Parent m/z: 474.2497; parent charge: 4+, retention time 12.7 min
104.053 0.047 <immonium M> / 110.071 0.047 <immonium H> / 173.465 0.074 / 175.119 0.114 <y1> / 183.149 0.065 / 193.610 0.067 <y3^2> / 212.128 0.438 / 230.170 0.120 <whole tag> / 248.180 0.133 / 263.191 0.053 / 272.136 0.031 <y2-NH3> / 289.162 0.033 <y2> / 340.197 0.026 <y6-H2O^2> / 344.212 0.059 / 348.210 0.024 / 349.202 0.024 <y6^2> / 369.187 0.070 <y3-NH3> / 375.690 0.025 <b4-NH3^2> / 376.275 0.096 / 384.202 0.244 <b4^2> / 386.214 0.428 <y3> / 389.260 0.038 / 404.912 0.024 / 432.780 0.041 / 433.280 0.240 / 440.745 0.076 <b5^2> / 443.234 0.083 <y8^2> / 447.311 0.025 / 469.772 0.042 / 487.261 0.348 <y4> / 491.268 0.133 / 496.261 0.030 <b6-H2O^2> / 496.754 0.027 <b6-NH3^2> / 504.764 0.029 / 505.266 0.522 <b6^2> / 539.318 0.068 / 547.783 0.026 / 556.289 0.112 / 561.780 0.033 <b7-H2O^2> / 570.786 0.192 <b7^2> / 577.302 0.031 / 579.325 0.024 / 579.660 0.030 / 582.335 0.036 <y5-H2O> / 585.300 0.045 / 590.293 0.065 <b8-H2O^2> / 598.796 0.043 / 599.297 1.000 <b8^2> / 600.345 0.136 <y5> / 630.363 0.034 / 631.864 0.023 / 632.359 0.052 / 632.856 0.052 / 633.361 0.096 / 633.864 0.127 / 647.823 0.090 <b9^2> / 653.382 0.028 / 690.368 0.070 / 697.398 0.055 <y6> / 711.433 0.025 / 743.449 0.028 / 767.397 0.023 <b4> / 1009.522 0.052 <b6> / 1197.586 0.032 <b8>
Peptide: (+229.16)-RHEDLEMGPITPNR
Confidence: 99%
Mods: a TMT 6/10/11-plex tag on the N-terminus; Monoisotopic mass: 1892.9730 Da; Intensity explained: 63%; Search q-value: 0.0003; Source protein: KOW domain-containing protein (CTHT_0013660, G0S1H9); Location: 56-69; Organism: Chaetomium thermophilum; Order not shown by the fragments: R1-D4

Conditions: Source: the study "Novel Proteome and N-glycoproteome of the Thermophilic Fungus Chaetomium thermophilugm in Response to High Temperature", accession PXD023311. Organism: Thermochaetoides thermophila. Conditions of this sample: strain: CGMCC 3.17990; material: mycelium; medium: CCM medium; time: 3 days growth; temperature: 30, 50 and 55 °C mixed in one TMT set; fraction: 13. Digested with trypsin. Instrument: Q Exactive Plus, HCD.